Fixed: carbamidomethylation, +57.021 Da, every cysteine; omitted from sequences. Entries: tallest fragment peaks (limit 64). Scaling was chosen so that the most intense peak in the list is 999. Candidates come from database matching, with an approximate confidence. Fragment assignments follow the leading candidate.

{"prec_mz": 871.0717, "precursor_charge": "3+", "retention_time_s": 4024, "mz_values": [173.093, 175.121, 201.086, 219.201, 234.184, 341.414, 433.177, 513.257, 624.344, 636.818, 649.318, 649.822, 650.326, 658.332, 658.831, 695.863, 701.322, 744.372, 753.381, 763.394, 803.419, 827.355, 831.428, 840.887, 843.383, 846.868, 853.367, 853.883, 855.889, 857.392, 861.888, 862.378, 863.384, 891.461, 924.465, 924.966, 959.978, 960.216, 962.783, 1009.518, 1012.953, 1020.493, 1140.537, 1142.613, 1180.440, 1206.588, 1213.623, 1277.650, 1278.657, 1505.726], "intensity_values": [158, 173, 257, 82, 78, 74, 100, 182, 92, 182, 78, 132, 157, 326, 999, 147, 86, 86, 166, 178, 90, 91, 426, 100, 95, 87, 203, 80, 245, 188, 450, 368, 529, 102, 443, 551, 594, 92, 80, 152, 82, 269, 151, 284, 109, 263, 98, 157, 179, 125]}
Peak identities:
* 175.121 = y_1
* 513.257 = y_4
* 763.394 = y_6
* 891.461 = y_7
* 1020.493 = y_8
* 1206.588 = y_10
* 1277.650 = y_11
* 695.863 = y_12++
* 1505.726 = y_13
* 753.381 = y_13++
* 831.428 = y_15++
* 924.465 = y_16++
* 959.978 = y_17++
* 1009.518 = y_18++
* 1140.537 = y_20++
* 201.086 = b_2
* 744.372 = y_13-H2O++
* 173.093 = a_2
* 433.177 = internal DM[Oxidation]VA
* 924.966 = y_16++ M+1
* 1278.657 = y_11 M+1
Assignment: AEMDM[Oxidation]VAWGVDLASVEQHINSHR (prob. 80%); alternatively AEM[Oxidation]DMVAWGVDLASVEQHINSHR (prob. 20%)
Same sequence; the site is what is uncertain.
Source protein: Desmoplakin (DSP, P15924)
Residues: 200-222
Protein's organism: Homo sapiens
Observed mass: 2610.193 Da

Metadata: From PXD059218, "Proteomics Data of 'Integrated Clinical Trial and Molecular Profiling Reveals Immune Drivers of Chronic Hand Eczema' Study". Biological source: Homo sapiens. Sample details: material: skin. The protease used was trypsin. Fragmentation: HCD; instrument: Orbitrap Exploris 480.